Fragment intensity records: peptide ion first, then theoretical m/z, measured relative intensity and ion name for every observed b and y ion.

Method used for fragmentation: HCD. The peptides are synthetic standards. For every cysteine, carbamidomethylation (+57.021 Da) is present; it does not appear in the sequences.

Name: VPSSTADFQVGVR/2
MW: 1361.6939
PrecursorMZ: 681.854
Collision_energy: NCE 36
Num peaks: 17
175.119 19 y1
197.128 19 b2
274.187 1 y2
284.160 7 b3
331.209 19 y3
371.193 3 b4
430.277 12 y4
558.336 14 y5
632.320 15 y12²⁺
705.404 77 y6
820.431 48 y7
891.468 52 y8
933.431 1 b9
992.516 41 y9
1079.548 59 y10
1166.580 100 y11
1263.633 14 y12

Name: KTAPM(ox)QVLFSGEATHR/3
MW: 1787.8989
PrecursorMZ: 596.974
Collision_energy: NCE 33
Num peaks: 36
156.593 2 y2²⁺
175.119 73 y1
207.116 8 y3²⁺
230.150 6 b2
242.635 3 y4²⁺
273.141 21 b5²⁺
301.187 17 b3
307.156 4 y5²⁺
312.178 10 y2
335.667 9 y6²⁺
337.171 34 b6²⁺
379.183 17 y7²⁺
386.705 24 b7²⁺
398.240 7 b4
413.226 17 y3
443.247 6 b8²⁺
452.717 10 y8²⁺
484.263 35 y4
509.259 4 y9²⁺
516.781 2 b9²⁺
545.275 22 b5
560.297 2 b10²⁺
588.808 28 b11²⁺
613.305 14 y5
670.327 64 y6
673.334 45 b6
744.867 4 y13²⁺
757.359 100 y7
772.402 38 b7
780.385 3 y14²⁺
830.909 2 y15²⁺
885.486 22 b8
904.427 82 y8
1017.511 27 y9
1032.555 3 b9
1116.580 3 y10

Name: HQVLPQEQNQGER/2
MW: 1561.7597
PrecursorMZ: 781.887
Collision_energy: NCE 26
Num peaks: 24
175.119 3 y1
266.125 48 b2
361.183 2 y3
365.193 33 b3
478.277 58 b4
489.242 1 y4
543.252 10 y9²⁺
575.330 1 b5
599.794 3 y10²⁺
603.284 2 y5
703.389 2 b6
713.358 11 y12²⁺
731.343 5 y6
832.431 3 b7
860.386 4 y7
960.490 1 b8
988.444 2 y8
1074.533 1 b9
1085.497 100 y9
1198.581 32 y10
1202.591 1 b10
1297.650 41 y11
1388.655 1 b12
1425.708 5 y12

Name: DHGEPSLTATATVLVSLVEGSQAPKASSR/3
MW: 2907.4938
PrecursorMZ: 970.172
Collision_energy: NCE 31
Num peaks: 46
175.119 28 y1
253.093 90 b2
262.151 7 y2
310.115 42 b3
349.183 18 y3
420.220 16 y4
439.157 98 b4
466.251 8 y9²⁺
494.762 18 y10²⁺
505.233 13 b10²⁺
559.283 9 y11²⁺
591.275 30 b12²⁺
608.818 10 y12²⁺
640.810 17 b13²⁺
645.368 79 y6
665.360 11 y13²⁺
697.352 32 b14²⁺
708.876 13 y14²⁺
716.405 39 y7
736.326 9 b7
746.886 11 b15²⁺
790.402 9 b16²⁺
837.374 9 b8
844.464 23 y8
846.944 7 b17²⁺
908.411 16 b9
931.496 18 y9
988.517 80 y10
989.510 41 b20²⁺
1033.026 45 b21²⁺
1036.571 8 y21²⁺
1080.496 19 b11
1087.095 7 y22²⁺
1117.560 100 y11
1181.543 19 b12
1216.628 66 y12
1235.679 47 y25²⁺
1280.612 28 b13
1328.711 10 y27²⁺
1329.712 37 y13
1393.696 19 b14
1416.744 63 y14
1492.764 9 b15
1515.812 24 y15
1628.897 23 y16
1829.013 6 y18

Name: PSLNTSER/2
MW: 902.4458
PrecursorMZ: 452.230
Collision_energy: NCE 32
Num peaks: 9
175.119 18 y1
185.092 32 b2
304.162 3 y2
391.194 8 y3
412.219 3 b4
492.241 19 y4
606.284 46 y5
719.368 53 y6
806.400 100 y7

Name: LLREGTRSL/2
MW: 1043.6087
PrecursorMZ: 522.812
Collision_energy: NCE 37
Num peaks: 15
132.102 5 y1
219.134 5 y2
227.175 4 b2
375.235 1 y3
383.277 4 b3
409.728 4 y7²⁺
413.748 10 b7²⁺
457.264 6 b8²⁺
466.270 100 y8²⁺
476.283 1 y4
512.319 2 b4
533.304 9 y5
569.341 1 b5
662.347 14 y6
670.388 2 b6

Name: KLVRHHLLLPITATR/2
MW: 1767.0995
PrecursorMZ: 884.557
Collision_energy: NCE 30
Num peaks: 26
175.119 1 y1
276.167 1 y2
448.251 1 y4
497.356 1 b4
499.324 1 y9²⁺
499.325 1 b8²⁺
555.867 1 b9²⁺
604.393 1 b10²⁺
634.415 1 b5
658.388 1 y6
660.935 1 b11²⁺
711.459 1 b12²⁺
714.433 1 y12²⁺
746.977 1 b13²⁺
763.968 1 y13²⁺
771.472 1 y7
771.474 1 b6
797.501 1 b14²⁺
884.556 100 y8
884.558 100 b7
997.640 1 y9
997.642 1 b8
1110.726 1 b9
1134.699 1 y10
1271.758 1 y11
1593.995 1 b14

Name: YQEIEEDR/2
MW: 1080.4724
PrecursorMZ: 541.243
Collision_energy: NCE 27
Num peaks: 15
175.119 6 y1
274.619 1 y4²⁺
290.146 6 y2
292.129 50 b2
331.161 2 y5²⁺
395.682 1 y6²⁺
419.188 9 y3
421.172 18 b3
459.712 7 y7²⁺
534.256 2 b4
548.231 26 y4
661.315 31 y5
663.298 1 b5
790.358 100 y6
918.416 7 y7